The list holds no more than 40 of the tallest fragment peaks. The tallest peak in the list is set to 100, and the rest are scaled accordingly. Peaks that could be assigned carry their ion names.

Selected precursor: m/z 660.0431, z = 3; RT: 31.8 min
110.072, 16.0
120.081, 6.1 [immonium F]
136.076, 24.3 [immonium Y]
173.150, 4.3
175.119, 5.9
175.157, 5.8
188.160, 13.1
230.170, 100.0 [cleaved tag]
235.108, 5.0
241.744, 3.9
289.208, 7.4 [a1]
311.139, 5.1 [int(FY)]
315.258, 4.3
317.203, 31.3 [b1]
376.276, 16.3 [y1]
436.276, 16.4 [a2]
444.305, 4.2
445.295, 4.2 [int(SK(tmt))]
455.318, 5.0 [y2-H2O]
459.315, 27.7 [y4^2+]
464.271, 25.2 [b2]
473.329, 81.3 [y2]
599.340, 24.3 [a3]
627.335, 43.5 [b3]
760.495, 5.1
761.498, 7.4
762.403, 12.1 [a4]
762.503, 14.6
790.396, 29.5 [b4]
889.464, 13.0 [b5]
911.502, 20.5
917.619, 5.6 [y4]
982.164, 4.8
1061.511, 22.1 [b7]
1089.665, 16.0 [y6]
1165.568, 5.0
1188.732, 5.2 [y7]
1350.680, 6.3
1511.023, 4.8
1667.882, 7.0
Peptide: (tmt)-SFYYVGDSK(tmt)PK(tmt)
Probability: 99%
Other candidates: -
Theoretical neutral mass: 1977.1180 Da; Precursor mass error: -5.3 ppm; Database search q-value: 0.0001; Source protein: Complement C3a, tandem duplicate 3 (c3a.3, F1QX13); Residues: 239-249; Taxon: Danio rerio; Order not fixed by the main ion series: G6-D7, S8-K9

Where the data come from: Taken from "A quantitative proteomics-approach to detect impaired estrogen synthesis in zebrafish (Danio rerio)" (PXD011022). organism=Danio rerio. The sample: material: liver; time: 21 days exposure. Proteins were digested with trypsin. The instrument used was Q Exactive.